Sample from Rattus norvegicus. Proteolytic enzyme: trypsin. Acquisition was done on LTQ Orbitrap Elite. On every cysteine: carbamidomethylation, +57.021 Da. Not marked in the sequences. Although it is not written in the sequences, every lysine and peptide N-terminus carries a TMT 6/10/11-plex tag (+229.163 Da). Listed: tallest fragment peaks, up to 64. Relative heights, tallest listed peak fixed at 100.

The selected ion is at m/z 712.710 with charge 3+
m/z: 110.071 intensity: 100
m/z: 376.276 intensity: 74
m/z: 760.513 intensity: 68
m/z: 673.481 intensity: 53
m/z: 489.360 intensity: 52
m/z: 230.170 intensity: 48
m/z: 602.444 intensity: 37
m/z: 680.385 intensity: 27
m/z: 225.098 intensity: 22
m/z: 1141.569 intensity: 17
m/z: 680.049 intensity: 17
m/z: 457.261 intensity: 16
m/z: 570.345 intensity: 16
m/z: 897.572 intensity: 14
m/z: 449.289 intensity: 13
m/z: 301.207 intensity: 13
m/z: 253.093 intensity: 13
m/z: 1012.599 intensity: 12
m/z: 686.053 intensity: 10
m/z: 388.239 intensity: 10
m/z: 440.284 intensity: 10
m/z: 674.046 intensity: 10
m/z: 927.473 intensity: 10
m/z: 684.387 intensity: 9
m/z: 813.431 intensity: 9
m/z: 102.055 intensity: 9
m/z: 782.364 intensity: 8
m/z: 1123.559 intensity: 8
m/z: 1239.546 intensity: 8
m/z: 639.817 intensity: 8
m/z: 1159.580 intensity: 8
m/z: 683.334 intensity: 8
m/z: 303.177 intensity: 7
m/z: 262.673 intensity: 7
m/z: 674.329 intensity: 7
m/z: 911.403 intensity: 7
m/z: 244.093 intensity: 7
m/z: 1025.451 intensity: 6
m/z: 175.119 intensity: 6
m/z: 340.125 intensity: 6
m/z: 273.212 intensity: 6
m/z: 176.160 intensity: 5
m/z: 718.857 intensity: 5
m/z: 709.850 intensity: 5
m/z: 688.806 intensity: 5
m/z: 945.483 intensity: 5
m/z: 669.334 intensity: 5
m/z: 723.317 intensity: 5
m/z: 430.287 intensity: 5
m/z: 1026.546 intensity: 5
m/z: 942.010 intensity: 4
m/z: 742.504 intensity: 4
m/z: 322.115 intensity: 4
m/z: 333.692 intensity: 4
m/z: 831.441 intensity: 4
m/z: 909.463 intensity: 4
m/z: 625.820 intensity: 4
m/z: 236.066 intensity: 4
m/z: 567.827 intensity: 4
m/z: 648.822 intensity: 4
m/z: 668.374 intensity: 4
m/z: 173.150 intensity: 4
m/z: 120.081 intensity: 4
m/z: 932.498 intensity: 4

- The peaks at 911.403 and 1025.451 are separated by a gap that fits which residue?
  That is a gap of 114.048, so it matches asparagine (N) (residue mass 114.043).

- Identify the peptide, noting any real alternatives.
  1) ASS[Phospho]LNENVDHSALLK (confidence 95%)

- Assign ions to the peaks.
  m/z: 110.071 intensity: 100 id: imm. H
m/z: 376.276 intensity: 74 id: y1
m/z: 760.513 intensity: 68 id: y5
m/z: 673.481 intensity: 53 id: y4
m/z: 489.360 intensity: 52 id: y2
m/z: 230.170 intensity: 48 id: tag ion
m/z: 602.444 intensity: 37 id: y3
m/z: 680.385 intensity: 27 id: precursor-H3PO4 3+ isotope
m/z: 225.098 intensity: 22 id: internal-HS
m/z: 1141.569 intensity: 17 id: b9-H3PO4
m/z: 680.049 intensity: 17 id: precursor-H3PO4 3+
m/z: 457.261 intensity: 16 id: b3-H3PO4
m/z: 570.345 intensity: 16 id: b4-H3PO4
m/z: 897.572 intensity: 14 id: y6
m/z: 449.289 intensity: 13 id: y6 2+
m/z: 301.207 intensity: 13 id: b1
m/z: 253.093 intensity: 13 id: internal-DH
m/z: 1012.599 intensity: 12 id: y7
m/z: 686.053 intensity: 10 id: ?
m/z: 388.239 intensity: 10 id: b2
m/z: 440.284 intensity: 10 id: y6-H2O 2+
m/z: 674.046 intensity: 10 id: ?
m/z: 927.473 intensity: 10 id: b7-H3PO4
m/z: 684.387 intensity: 9 id: b5-H3PO4
m/z: 813.431 intensity: 9 id: b6-H3PO4
m/z: 102.055 intensity: 9 id: imm. E
m/z: 782.364 intensity: 8 id: b5
m/z: 1123.559 intensity: 8 id: ?
m/z: 1239.546 intensity: 8 id: b9
m/z: 639.817 intensity: 8 id: b10-H3PO4 2+
m/z: 1159.580 intensity: 8 id: ?
m/z: 683.334 intensity: 8 id: b11-H3PO4 2+
m/z: 303.177 intensity: 7 id: ?
m/z: 262.673 intensity: 7 id: ?
m/z: 674.329 intensity: 7 id: ?
m/z: 911.403 intensity: 7 id: b6
m/z: 244.093 intensity: 7 id: internal-NE
m/z: 1025.451 intensity: 6 id: b7
m/z: 175.119 intensity: 6 id: ?
m/z: 340.125 intensity: 6 id: internal-DHS
m/z: 273.212 intensity: 6 id: a1
m/z: 176.160 intensity: 5 id: ?
m/z: 718.857 intensity: 5 id: b12-H3PO4 2+
m/z: 709.850 intensity: 5 id: ?
m/z: 688.806 intensity: 5 id: b10 2+
m/z: 945.483 intensity: 5 id: ?
m/z: 669.334 intensity: 5 id: ?
m/z: 723.317 intensity: 5 id: b11-H2O 2+
m/z: 430.287 intensity: 5 id: ?
m/z: 1026.546 intensity: 5 id: b8-H3PO4
m/z: 942.010 intensity: 4 id: ?
m/z: 742.504 intensity: 4 id: y5-H2O
m/z: 322.115 intensity: 4 id: internal-DHS-H2O
m/z: 333.692 intensity: 4 id: ?
m/z: 831.441 intensity: 4 id: ?
m/z: 909.463 intensity: 4 id: ?
m/z: 625.820 intensity: 4 id: ?
m/z: 236.066 intensity: 4 id: ?
m/z: 567.827 intensity: 4 id: ?
m/z: 648.822 intensity: 4 id: ?
m/z: 668.374 intensity: 4 id: ?
m/z: 173.150 intensity: 4 id: ?
m/z: 120.081 intensity: 4 id: ?
m/z: 932.498 intensity: 4 id: ?

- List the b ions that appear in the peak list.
  b1, b2, b5, b6, b7, b9 and b10.

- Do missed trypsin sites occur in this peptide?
  Count: 0.

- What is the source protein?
  Neurabin-2 (Ppp1r9b, O35274), residues 98 to 112 (shared; other genes: 1).